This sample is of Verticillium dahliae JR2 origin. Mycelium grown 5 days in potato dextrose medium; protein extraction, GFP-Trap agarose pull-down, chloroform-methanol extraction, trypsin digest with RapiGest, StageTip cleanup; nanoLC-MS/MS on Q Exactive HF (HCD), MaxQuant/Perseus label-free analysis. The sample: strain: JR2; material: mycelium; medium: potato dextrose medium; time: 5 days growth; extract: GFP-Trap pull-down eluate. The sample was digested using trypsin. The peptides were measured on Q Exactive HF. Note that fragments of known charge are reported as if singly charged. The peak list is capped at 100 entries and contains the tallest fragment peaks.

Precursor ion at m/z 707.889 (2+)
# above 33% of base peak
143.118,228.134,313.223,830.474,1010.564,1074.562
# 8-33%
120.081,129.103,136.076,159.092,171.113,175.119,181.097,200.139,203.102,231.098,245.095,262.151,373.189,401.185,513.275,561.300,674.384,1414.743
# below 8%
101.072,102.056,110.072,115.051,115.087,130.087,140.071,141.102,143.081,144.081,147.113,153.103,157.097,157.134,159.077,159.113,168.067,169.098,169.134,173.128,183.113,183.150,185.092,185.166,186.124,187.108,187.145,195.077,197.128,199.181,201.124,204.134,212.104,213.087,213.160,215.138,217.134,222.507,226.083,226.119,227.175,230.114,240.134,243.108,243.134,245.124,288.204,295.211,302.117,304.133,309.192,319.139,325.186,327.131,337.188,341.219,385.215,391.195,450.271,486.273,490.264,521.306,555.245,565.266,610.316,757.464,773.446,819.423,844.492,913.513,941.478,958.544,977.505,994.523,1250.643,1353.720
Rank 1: LGGIPM[Oxidation]GVIAVESR [almost certain, 99%]
Modified residues: oxidation on M6 | Chemical formula: C61H107N17O19S | Theoretical neutral mass: 1413.7650 Da | Explained intensity: 72% | Bonds covered: 12 of 13 | Stretches of unproven order: L1-G2
Ions assigned: 102.056 -> immonium E, 115.051 -> int(GG), 129.103 -> int(GV-CO), 143.118 -> a2, 153.103 -> b2-H2O, 157.097 -> int(GV), 171.113 -> b2, 175.119 -> y1, 185.166 -> int(VI-CO), 200.139 -> a3, 213.160 -> int(VI), 228.134 -> b3, 245.095 -> int(PM[Oxidation]), 245.124 -> y2-NH3, 262.151 -> y2, 302.117 -> int(PM[Oxidation]G), 304.133 -> int(M[Oxidation]GV), 313.223 -> a4, 325.186 -> int(GGIP), 341.219 -> b4, 391.195 -> y3, 401.185 -> int(PM[Oxidation]GV), 490.264 -> y4, 521.306 -> b6-CH4SO, 561.300 -> y5, 674.384 -> y6, 773.446 -> y7, 830.474 -> y8, 913.513 -> y9-CH4SO, 977.505 -> y9, 1010.564 -> y10-CH4SO, 1074.562 -> y10